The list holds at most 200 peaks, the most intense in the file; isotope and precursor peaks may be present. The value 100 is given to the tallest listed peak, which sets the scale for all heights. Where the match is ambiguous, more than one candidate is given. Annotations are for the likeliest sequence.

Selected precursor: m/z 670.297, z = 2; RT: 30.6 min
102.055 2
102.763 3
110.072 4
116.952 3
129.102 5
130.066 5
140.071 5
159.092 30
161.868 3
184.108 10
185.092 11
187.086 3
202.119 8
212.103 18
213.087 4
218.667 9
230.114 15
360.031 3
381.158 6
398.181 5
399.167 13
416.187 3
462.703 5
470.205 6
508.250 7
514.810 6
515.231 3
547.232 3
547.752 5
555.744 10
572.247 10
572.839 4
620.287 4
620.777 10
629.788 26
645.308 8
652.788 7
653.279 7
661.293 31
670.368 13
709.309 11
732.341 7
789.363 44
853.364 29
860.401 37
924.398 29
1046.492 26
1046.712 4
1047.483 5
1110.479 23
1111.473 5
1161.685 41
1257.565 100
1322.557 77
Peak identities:
572.247,y4
709.309,y5 +H
853.364,y7 +GS
924.398,y8 +A
462.703,y8(2+)
1110.479,y9 +W
555.744,y9(2+)
230.114,b2 +QT
508.250,y4-CH4SO
645.308,y5-CH4SO
732.341,y6-CH4SO
789.363,y7-CH4SO
860.401,y8-CH4SO
547.232,y9-NH3(2+)
212.103,b2-H2O
213.087,b2-NH3
398.181,b3-H2O
399.167,b3-NH3
470.205,b4-NH3
202.119,a2
661.293,precursor-H2O(2+)
110.072,H immonium
159.092,W immonium
1111.473,y9+i
Putative IDs:
  QTWAGSHSM(ox)RY (almost certain, 99%)
Chemical formula: C57H82N18O18S
Monoisotopic mass: 1338.5775 Da
Bonds covered: 5 of 10
Organism: Homo sapiens
Neutral mass: 1338.579 Da
Order taken from the database: Q1-T2, G5-S6, S8-Y11

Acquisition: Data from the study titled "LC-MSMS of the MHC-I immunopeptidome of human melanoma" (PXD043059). The sample was prepared from Homo sapiens. Experimental condition: extract: MHC class I immunoprecipitated peptides. Proteolytic digestion was not part of the sample preparation. Acquisition instrument: orbitrap.